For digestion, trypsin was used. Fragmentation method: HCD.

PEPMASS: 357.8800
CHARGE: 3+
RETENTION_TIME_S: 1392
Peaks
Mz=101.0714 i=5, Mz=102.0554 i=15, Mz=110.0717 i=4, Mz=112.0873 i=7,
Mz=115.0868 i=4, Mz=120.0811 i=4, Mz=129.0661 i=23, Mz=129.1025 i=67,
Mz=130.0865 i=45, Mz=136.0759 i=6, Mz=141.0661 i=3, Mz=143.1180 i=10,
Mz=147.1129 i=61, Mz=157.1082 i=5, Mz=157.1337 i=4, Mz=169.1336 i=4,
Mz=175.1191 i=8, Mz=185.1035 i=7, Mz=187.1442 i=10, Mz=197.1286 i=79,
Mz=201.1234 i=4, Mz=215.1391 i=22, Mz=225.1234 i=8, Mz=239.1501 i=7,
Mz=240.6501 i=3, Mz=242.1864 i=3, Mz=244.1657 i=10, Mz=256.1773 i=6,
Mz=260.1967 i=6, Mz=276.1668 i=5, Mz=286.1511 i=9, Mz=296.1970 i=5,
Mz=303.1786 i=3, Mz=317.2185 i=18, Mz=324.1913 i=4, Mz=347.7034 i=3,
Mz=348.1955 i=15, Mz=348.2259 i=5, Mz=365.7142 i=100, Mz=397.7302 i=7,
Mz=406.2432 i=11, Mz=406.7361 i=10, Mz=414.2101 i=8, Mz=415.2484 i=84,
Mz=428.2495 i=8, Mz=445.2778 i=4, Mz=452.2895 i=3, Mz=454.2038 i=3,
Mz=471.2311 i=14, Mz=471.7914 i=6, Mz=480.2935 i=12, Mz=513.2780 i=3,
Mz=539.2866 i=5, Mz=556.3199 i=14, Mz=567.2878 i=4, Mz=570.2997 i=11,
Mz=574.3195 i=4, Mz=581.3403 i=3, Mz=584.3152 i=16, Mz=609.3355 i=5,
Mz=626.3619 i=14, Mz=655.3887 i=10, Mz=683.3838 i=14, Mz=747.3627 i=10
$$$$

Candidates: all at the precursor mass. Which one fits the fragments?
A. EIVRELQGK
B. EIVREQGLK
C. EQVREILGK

B, peptide EIVREQGLK. Matching the b and y ions to the spectrum gives 6 for A, 8 for B and 4 for C.

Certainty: very likely, 90%
Identified fragments: 101.0714 Q immonium, 102.0554 a1, 112.0873 R-17 immonium, 129.1025 y1-18, 130.0865 y1-17, 147.1129 y1, 215.1391 a2, 225.1234 b2-18, 240.6501 b4-18^2, 242.1864 y2-18, 256.1773 int. VR, 260.1967 y2, 286.1511 int. RE, 317.2185 y3, 324.1913 b3-18, 365.7142 y6^2, 406.2432 y7-18^2, 406.7361 y7-17^2, 414.2101 int. REQ, 415.2484 y7^2, 428.2495 y4-17, 445.2778 y4, 471.2311 int. REQG, 471.7914 y8^2, 480.2935 b4-18, 513.2780 int. VREQ, 574.3195 y5, 609.3355 b5-18